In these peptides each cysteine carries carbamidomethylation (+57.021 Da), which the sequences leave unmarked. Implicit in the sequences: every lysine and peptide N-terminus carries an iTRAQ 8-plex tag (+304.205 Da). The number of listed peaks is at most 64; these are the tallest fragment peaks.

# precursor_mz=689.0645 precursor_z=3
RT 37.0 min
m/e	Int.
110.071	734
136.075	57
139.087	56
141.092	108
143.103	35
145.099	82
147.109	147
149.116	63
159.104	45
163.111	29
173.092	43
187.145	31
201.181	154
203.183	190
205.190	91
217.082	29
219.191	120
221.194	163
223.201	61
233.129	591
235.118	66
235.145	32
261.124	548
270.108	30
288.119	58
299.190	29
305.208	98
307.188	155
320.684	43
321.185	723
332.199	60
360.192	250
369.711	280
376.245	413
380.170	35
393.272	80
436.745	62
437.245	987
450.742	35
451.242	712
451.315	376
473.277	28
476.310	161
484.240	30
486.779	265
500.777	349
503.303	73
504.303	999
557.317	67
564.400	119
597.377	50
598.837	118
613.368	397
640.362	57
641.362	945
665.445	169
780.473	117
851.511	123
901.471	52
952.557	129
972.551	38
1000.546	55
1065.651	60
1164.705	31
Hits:
1) AQHPYVLTADTLK (0.99)
Monoisotopic mass: 2064.1829 Da; Explained intensity: 72%; Measured neutral mass: 2064.172 Da; Stretches of unproven order: none
Explained peaks: 110.071 = Imm-H, 136.075 = Imm-Y, 173.092 = int. TA, 217.082 = int. DT, 233.129 = int. PY-CO, 235.118 = int. HP, 261.124 = int. PY, 270.108 = int. TAD-H2O, 288.119 = int. TAD, 305.208 = tag ion, 321.185 = b3^2, 360.192 = int. PYV, 369.711 = b4^2, 376.245 = b1, 451.242 = b5^2, 451.315 = y1, 476.310 = a2, 500.777 = b6^2, 504.303 = b2, 557.317 = b7^2, 564.400 = y2, 598.837 = b8-H2O^2, 613.368 = a3, 641.362 = b3, 665.445 = y3, 780.473 = y4, 851.511 = y5, 901.471 = b5, 952.557 = y6, 972.551 = a6, 1000.546 = b6, 1065.651 = y7, 1164.705 = y8

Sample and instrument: Organism of origin: Capra hircus. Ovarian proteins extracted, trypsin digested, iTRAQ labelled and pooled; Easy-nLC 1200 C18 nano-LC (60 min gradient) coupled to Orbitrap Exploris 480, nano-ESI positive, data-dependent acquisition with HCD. The proteins had been digested by trypsin.